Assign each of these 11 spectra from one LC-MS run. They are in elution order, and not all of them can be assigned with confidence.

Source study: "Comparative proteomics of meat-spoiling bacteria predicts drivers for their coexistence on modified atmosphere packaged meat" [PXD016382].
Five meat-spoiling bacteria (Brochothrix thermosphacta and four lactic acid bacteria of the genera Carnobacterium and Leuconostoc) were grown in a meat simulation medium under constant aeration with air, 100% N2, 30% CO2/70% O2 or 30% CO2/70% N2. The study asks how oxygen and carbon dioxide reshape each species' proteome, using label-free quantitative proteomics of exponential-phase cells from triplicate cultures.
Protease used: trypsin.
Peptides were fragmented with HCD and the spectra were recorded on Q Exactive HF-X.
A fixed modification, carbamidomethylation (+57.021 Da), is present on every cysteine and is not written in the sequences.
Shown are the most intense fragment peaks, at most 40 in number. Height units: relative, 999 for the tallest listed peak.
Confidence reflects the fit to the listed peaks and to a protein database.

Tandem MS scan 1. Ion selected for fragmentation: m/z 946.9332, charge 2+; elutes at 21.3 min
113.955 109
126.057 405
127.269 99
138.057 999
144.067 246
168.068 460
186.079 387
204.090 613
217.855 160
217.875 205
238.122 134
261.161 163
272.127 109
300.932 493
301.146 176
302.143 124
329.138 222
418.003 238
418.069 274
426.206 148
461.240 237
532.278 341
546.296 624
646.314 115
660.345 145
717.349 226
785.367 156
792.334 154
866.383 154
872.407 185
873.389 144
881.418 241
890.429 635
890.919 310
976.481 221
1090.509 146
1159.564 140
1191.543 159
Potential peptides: unknown

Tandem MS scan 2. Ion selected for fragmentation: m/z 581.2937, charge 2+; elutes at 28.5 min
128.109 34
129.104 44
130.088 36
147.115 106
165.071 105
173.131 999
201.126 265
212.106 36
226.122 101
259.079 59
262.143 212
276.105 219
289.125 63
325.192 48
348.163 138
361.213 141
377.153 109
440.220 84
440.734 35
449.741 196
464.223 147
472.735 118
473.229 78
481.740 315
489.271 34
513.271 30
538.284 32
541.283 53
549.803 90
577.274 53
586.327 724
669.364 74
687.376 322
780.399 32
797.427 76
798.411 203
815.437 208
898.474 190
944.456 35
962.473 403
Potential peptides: none found

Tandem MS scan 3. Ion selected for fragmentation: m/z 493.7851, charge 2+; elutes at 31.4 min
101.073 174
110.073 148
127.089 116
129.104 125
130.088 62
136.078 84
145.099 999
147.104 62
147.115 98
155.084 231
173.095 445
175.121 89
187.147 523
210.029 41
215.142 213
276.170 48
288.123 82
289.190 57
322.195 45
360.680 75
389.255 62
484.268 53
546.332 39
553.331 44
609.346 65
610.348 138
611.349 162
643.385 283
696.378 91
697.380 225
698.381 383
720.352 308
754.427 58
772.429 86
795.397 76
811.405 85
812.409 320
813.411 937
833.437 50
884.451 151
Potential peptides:
1) ITETQPGIK: 0.55
Explained peaks: 101.073 Imm-Q; 129.104 y1-H2O; 130.088 y1-NH3; 147.115 y1; 187.147 a2; 215.142 b2; 322.195 y6++; 643.385 y6; 772.429 y7

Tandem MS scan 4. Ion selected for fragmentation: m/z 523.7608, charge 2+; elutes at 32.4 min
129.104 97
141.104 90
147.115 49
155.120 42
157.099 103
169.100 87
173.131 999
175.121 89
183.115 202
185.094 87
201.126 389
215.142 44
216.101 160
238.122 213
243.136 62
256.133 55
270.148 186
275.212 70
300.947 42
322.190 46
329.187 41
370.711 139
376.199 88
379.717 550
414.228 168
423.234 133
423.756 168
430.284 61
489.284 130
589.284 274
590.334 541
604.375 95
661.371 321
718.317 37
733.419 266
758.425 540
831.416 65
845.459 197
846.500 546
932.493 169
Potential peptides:
1) TNLEPGMER: 0.50
Explained peaks: 175.121 y1; 216.101 b2; 329.187 b3; 589.284 y5; 831.416 y7
Another precursor seems to contribute: LSSPATLNSR, charge 2, m/z 523.29; its peaks: 201.126 b2; 376.199 y3; 489.284 y4; 590.334 y5; 661.371 y6; 758.425 y7; 845.459 y8; 932.493 y9

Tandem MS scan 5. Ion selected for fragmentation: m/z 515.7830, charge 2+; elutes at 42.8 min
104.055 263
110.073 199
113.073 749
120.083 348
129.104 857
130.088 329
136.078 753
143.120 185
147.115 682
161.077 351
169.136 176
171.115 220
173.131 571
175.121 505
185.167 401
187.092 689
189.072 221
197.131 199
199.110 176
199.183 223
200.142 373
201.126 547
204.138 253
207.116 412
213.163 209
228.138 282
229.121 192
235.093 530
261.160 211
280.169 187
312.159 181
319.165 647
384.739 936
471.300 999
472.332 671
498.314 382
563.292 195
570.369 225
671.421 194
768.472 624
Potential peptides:
1) MMPTVPLNK: 0.98
Matched intensity: 33%
Backbone bonds with an ion: 6 of 8
Taxon: Carnobacterium maltaromaticum
Explained peaks: 104.055 Imm-M; 129.104 y1-H2O; 130.088 y1-NH3; 147.115 y1; 261.160 y2; 384.739 y7++; 471.300 y4; 570.369 y5; 671.421 y6; 768.472 y7

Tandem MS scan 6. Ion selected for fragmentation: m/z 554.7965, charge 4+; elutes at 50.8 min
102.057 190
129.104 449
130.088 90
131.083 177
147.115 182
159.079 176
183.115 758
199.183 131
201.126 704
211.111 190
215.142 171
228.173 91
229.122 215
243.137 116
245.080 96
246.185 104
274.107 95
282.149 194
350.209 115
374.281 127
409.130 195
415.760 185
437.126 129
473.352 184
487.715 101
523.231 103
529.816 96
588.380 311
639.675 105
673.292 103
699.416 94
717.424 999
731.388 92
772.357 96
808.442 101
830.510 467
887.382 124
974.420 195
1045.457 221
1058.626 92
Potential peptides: none found

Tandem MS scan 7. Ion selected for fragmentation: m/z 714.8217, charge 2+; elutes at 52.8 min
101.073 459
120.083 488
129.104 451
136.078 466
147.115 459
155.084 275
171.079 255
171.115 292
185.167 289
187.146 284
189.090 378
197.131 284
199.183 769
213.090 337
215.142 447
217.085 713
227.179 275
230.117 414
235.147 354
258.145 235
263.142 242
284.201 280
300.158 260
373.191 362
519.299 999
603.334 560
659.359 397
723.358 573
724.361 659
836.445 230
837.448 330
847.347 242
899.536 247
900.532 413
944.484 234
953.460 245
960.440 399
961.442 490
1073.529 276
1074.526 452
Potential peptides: none found

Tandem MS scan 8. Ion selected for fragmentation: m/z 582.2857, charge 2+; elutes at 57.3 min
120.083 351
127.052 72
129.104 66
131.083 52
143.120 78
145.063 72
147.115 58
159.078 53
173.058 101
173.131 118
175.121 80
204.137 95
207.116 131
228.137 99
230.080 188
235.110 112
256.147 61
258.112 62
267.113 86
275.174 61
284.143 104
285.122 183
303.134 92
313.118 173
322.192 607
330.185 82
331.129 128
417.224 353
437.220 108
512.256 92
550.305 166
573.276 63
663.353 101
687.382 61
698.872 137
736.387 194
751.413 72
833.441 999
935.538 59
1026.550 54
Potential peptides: no peptide assigned

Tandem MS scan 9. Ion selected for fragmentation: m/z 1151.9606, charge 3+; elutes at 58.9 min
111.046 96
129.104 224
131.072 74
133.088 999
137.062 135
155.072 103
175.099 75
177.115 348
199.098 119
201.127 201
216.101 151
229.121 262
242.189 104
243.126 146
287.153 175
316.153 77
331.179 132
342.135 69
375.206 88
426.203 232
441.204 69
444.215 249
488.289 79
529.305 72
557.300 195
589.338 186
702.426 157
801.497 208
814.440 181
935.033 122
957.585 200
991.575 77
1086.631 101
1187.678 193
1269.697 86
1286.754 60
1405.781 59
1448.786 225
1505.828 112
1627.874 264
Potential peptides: no confident match

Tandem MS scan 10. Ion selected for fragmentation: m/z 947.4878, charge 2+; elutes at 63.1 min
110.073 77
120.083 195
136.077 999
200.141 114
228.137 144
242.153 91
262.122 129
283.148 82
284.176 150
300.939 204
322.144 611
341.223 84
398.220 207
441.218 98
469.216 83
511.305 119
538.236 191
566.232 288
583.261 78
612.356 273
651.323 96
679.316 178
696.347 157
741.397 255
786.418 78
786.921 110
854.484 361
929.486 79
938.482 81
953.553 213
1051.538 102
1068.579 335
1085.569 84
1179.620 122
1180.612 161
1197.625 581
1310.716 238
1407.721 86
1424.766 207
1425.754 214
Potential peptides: no peptide assigned

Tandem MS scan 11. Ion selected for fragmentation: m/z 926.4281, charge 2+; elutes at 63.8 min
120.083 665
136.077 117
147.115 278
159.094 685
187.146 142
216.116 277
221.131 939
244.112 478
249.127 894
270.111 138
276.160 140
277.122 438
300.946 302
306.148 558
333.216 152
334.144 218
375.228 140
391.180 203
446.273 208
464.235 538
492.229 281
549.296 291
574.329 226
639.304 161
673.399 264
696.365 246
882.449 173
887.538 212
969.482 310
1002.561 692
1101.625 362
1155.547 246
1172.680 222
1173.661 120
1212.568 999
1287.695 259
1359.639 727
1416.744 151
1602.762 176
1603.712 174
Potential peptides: no peptide assigned